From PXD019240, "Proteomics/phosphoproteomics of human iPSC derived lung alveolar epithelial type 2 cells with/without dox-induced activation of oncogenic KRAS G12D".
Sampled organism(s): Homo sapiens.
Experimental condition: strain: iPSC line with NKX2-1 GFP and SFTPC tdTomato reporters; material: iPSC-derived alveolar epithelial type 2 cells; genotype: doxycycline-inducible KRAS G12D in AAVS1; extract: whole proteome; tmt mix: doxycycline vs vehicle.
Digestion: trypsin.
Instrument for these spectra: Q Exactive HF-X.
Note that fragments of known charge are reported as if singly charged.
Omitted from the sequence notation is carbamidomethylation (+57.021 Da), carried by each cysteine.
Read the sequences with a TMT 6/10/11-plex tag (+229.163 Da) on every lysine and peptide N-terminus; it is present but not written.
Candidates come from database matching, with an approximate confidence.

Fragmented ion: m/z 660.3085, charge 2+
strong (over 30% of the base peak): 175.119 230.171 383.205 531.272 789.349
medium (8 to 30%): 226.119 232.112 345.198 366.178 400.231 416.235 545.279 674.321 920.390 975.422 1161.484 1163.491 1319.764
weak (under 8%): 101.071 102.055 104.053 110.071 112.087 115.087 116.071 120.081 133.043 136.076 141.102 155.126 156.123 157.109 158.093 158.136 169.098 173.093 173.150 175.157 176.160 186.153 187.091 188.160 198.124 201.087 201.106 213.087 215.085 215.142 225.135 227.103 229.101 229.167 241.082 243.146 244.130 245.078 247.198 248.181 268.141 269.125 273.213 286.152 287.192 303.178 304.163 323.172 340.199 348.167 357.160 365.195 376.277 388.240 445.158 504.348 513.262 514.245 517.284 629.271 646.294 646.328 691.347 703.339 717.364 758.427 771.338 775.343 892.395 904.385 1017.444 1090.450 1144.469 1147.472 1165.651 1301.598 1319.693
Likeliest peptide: DAEEDMPQR, secure
Calculated mass: 1318.6026 Da; Share of listed intensity explained: 70%; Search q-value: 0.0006; Precursor neutral mass: 1318.602 Da
Interpreted peaks: Imm-Q 101.07; Imm-E 102.06; Imm-M 104.05; Imm-R-NH3 112.09; y1-H2O+ 157.11; y1-NH3+ 158.09; int(AE-CO) 173.09; y1+ 175.12; int(PQ-CO) 198.12; int(AE) 201.09; int(MP-CO) 201.11; int(PQ) 226.12; int(MP) 229.10; cleaved tag 230.17; int(ED) 245.08; y2-NH3+ 286.15; y2+ 303.18; b1+ 345.20; int(MPQ) 357.16; y3-NH3+ 383.21; a2+ 388.24; y3+ 400.23; b2+ 416.24; int(AEED) 445.16; y4-H2O+ 513.26; y4-NH3+ 514.25; a3+ 517.28; y4+ 531.27; b3+ 545.28; y5-NH3+ 629.27; y5+ 646.29; a4+ 646.33; b4+ 674.32; b5-H2O+ 771.34; y6+ 775.34; b5+ 789.35; a6+ 892.40; y7+ 904.39; b6+ 920.39; y8+ 975.42; b7+ 1017.44